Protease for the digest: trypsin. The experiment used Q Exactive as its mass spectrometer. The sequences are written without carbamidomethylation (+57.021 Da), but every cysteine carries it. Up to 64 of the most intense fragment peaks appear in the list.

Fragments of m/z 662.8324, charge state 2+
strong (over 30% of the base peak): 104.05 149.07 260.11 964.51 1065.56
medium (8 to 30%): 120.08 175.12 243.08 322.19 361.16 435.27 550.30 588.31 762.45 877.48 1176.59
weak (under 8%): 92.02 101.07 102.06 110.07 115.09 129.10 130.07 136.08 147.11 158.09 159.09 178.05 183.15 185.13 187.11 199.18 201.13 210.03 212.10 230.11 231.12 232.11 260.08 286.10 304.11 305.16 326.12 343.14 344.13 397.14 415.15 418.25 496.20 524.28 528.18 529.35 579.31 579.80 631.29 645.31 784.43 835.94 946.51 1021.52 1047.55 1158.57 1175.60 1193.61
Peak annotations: y_1+ +R 175.12, y_2+ +F 322.19, y_3+ +I 435.27, y_4+ +D 550.30, y_6+ +VL 762.45, y_7+ +D 877.48, y_8+ +S 964.51, y_9+ +T 1065.56, y_10+ +Q 1193.61, b_2+ +MQ 260.11, b_3+ +T 361.16, y_1-NH3+ 158.09, y_2-NH3+ 305.16, y_3-NH3+ 418.25, y_8-H2O+ 946.51, y_9-H2O+ 1047.55, y_9-H2O++ 524.28, y_10-H2O+ 1175.60, y_10-NH3+ 1176.59, y_10-H2O++ 588.31, b_2-NH3+ 243.08, b_3-H2O+ 343.14, b_3-NH3+ 344.13, a_2+ 232.11, QT-H2O internal 212.10, QT internal 230.11, TSD-H2O internal 286.10, TSD internal 304.11, Imm-Q 101.07, Imm-M 104.05, Imm-F 120.08
Leading candidate: MQTSDVLDIFR [99%]
PTMs: none
Calculated monoisotopic mass: 1323.6493 Da
Error: +0.7 ppm
Explained intensity: 80%
Bond coverage: 9 of 10
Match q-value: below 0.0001
Order not shown by the fragments: V6-L7